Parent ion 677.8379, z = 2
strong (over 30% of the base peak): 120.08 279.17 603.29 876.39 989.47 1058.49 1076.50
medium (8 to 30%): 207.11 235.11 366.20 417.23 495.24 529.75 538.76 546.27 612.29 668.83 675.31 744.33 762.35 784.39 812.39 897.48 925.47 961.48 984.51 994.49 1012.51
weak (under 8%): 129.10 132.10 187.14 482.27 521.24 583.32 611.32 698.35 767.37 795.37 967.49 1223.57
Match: RM(ox)LEESNLSFL, 0.99
PTMs: oxidation on M2
Elemental formula: C58H95N15O20S
Calculated mass: 1353.6599 Da
Intensity explained: 87%
Protein match: Caspase-8 (CASP8, Q14790)
Neutral mass: 1353.661 Da
Labelled peaks: 132.10 -> y1 +L; 279.17 -> y2 +F; 366.20 -> y3 +S; 417.23 -> b3 +RM(ox)L; 546.27 -> b4 +E; 675.31 -> b5 +E; 762.35 -> b6 +S; 876.39 -> b7 +N; 989.47 -> b8 +L; 495.24 -> b8^2; 1076.50 -> b9 +S; 538.76 -> b9^2; 1223.57 -> b10 +F; 612.29 -> b10^2; 482.27 -> b4-CH4SO; 611.32 -> b5-CH4SO; 698.35 -> b6-CH4SO; 744.33 -> b6-H2O; 812.39 -> b7-CH4SO; 925.47 -> b8-CH4SO; 1012.51 -> b9-CH4SO; 1058.49 -> b9-H2O; 529.75 -> b9-H2O^2; 603.29 -> b10-H2O^2; 961.48 -> a8; 668.83 -> p-H2O^2; 207.11 -> int. SF-CO; 235.11 -> int. SF; 120.08 -> imm(F)

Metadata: Organism: Homo sapiens. Recorded for this sample: run type: fraction series; strain: SK-N-MC expressing HLA-A*02:01; material: cells; health: Ewing sarcoma; treatment: interferon gamma; dose: 100 IU/mL; time: 24 h; extract: HLA class I peptides (bb7.2 immunoprecipitation); fraction: 9. No protease was added before measurement. Acquisition: HCD on Orbitrap Fusion.